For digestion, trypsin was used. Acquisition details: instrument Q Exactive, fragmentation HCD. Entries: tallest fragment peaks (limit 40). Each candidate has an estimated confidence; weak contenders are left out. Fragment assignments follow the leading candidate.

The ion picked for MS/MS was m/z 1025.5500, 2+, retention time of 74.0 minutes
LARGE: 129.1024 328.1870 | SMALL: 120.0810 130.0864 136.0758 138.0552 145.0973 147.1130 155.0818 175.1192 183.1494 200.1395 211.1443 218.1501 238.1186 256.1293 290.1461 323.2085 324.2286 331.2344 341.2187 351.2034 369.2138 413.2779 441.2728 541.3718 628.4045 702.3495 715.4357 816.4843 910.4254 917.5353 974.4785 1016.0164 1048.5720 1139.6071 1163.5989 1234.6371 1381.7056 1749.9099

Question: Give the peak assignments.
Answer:
  120.0810 imm. F
  129.1024 y(1)-H2O
  130.0864 y(1)-NH3
  145.0973 a(2)
  147.1130 y(1)
  155.0818 b(2)-H2O
  200.1395 y(2)-H2O
  218.1501 y(2)
  238.1186 internal-PGT-H2O
  256.1293 internal-PGT
  324.2286 internal-PIL
  331.2344 y(3)
  369.2138 internal-PGTI
  541.3718 y(5)
  628.4045 y(6)
  715.4357 y(7)
  816.4843 y(8)
  917.5353 y(9)
  1048.5720 y(10)
  1163.5989 y(11)
  1381.7056 y(13)
  1749.9099 y(17)

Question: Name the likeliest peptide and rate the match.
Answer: TAKPGTIFADMTTSSPILAK - very high, 99%